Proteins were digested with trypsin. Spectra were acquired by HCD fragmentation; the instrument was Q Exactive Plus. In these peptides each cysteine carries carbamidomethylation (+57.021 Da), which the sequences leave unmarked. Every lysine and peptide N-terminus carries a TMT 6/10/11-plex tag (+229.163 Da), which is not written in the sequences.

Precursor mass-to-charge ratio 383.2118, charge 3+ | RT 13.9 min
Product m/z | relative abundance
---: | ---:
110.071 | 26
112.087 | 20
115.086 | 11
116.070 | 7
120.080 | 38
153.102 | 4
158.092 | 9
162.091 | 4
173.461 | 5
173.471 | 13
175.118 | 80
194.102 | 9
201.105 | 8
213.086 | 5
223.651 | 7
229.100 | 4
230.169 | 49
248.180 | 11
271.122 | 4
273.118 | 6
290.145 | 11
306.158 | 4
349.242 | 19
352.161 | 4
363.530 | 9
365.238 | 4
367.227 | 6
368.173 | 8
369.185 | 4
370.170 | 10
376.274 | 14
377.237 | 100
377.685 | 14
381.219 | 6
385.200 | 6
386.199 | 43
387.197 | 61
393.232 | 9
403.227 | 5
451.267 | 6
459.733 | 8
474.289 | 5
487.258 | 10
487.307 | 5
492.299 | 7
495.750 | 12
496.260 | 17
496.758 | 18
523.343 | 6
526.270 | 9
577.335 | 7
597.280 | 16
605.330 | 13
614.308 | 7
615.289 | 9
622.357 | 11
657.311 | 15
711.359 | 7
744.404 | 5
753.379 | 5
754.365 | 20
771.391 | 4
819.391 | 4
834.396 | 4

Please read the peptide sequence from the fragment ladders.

Precursor at m/z 383.2118 and 3+, hence neutral mass 1146.614 Da.

y series (read from the C-terminus; start 19.018, water plus a proton):
y1 175.118: +156.100 = R
y2 290.145: +115.027 = D
y3 387.197: +97.052 = P
y(n) 771.391: +384.194 = a gap of unknown composition
Delta (MH+ - last y): 376.23 = F with the terminal +229.16

With a proton (1.007) as the starting point, the b ladder from the N-terminus reads:
b1 377.237: +376.230 = F with the terminal +229.16
b2 474.289: +97.052 = P
b3 605.330: +131.041 = M

b 605.330 plus y 387.197 differs from the neutral mass plus two protons by 156.10 = R

Peptide: FPMRPDR | calculated mass: 1146.617 Da.

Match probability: 99%
Peak assignments: y1 at 175.118, y2 at 290.145, y3 at 387.197, y3++ at 194.102, y6 at 771.391, y6++ at 386.199, b1 at 377.237, b2 at 474.289, b3 at 605.330, b4++ at 381.219, b6++ at 487.258, y1-NH3 at 158.092, y2-NH3 at 273.118, y3-H2O at 369.185, y3-NH3 at 370.170, y4-NH3 at 526.270, y5-NH3 at 657.311, y6-H2O at 753.379, y6-NH3 at 754.365, y6-NH3++ at 377.685, b4-NH3 at 744.404, a1 at 349.242, a3 at 577.335, int PM-CO at 201.105, int PD at 213.086, int PM at 229.100, int PMR at 385.200, int PMRPD at 597.280, immonium R-NH3 at 112.087, immonium F at 120.080, tag ion at 230.169